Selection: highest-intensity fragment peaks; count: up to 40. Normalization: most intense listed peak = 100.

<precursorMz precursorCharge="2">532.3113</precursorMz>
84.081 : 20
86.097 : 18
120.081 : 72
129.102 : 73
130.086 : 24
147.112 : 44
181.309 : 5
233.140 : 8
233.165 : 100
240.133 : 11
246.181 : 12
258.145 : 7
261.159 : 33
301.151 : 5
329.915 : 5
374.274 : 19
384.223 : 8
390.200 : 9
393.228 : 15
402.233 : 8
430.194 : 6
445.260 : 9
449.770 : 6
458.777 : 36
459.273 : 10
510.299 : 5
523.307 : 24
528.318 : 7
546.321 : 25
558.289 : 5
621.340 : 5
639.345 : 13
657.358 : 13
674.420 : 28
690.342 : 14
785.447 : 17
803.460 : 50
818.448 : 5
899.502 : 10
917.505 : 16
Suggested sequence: FLEKGDKVK (confidence 99%)
PTMs: none | Chemical formula: C49H82N12O14 | Theoretical neutral mass: 1062.6073 Da | Mass error: +0.7 ppm | Share of listed intensity explained: 90% | Measured neutral mass: 1062.608 Da
Assignments:
84.081 : 20 immonium K-17
86.097 : 18 immonium L/I
120.081 : 72 immonium F
129.102 : 73 y1-18
130.086 : 24 y1-17
147.112 : 44 y1
181.309 : 5 ?
233.140 : 8 ?
233.165 : 100 a2
240.133 : 11 internal EK-18
246.181 : 12 y2
258.145 : 7 internal EK
261.159 : 33 b2
301.151 : 5 internal KGD
329.915 : 5 ?
374.274 : 19 y3
384.223 : 8 ?
390.200 : 9 b3
393.228 : 15 y7-18^2+
402.233 : 8 y7^2+
430.194 : 6 internal EKGD
445.260 : 9 ?
449.770 : 6 y8-18^2+
458.777 : 36 y8^2+
459.273 : 10 ?
510.299 : 5 ?
523.307 : 24 precursor-18^2+
528.318 : 7 y5-18
546.321 : 25 y5
558.289 : 5 b5-17
621.340 : 5 ?
639.345 : 13 ?
657.358 : 13 ?
674.420 : 28 y6
690.342 : 14 b6
785.447 : 17 y7-18
803.460 : 50 y7
818.448 : 5 b7
899.502 : 10 b8-18
917.505 : 16 b8

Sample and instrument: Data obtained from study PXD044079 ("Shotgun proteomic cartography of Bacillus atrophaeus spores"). Species of origin: Bacillus atrophaeus ATCC 9372. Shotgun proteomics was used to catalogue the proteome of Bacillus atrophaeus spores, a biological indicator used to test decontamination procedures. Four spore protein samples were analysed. Sample details: strain: ATCC 9372; material: spores; extract: SDS-PAGE single band, trypsin digest. The digesting enzyme was trypsin. Data acquired on Q Exactive HF.